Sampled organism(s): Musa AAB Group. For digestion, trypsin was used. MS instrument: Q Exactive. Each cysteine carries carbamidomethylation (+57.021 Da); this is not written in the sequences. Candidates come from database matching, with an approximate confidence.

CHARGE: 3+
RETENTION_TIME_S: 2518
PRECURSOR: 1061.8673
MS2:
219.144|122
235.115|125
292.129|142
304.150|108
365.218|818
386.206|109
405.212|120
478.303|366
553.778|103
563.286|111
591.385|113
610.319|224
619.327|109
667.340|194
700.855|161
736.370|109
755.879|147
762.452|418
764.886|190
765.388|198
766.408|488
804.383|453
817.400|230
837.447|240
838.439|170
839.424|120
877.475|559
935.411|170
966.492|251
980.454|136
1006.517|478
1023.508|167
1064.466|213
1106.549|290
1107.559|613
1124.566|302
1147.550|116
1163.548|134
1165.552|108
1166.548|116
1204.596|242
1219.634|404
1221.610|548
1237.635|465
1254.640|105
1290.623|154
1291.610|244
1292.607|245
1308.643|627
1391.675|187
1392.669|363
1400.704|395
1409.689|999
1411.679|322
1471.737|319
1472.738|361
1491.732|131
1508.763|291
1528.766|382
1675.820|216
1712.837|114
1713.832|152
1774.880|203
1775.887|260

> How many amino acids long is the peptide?
Number of residues: 30.

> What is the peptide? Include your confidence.
SSEILHVAEGTLYAGFVTSNTEN[+0.9840]GNLLFAK
Est. probability: 0.98
Next best: none

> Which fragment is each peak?
1409.689 [y13], 365.218 [y3], 1308.643 [y12], 1107.559 [y10], 877.475 [y8], 1221.610 [y11], 766.408 [b7], 1006.517 [y9], 1237.635 [b12], 762.452 [y7], 1219.634 [b12-H2O], 1400.704 [b13], 1528.766 [b15], 478.303 [y4], 1392.669 [y13-NH3], 1472.738 [b14 iso1], 1471.737 [b14], 1124.566 [b11], 1508.763 [y14], 1106.549 [b11-H2O], 1775.887 [b17 iso1], 966.492 [b9], 1292.607 [y12-NH3 iso1], 1291.610 [y12-NH3], 1204.596 [y11-NH3], 837.447 [b8], 610.319 [b12-H2O++], 1675.820 [b16], 1774.880 [b17], 765.388 [b15++ iso1], 667.340 [b6], 764.886 [b15++], 1391.675 [y13-H2O], 1023.508 [b10], 700.855 [b13++], 1290.623 [y12-H2O], 1713.832 [y16 iso1], 755.879 [b15-H2O++], 292.129 [int. YAG], 1491.732 [y14-NH3], 405.212 [int. LYAG], 1712.837 [y16], 591.385 [y5], 736.370 [b14++], 619.327 [b12++], 1165.552 [y22-NH3++], 553.778 [b11-H2O++]

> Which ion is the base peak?
The peak at m/z 1409.689 is y13: the last 13 residues (TSNTENGNLLFAK), charge 1+.

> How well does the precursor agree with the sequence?
The expected m/z is 1061.8663, making the error +0.9 ppm.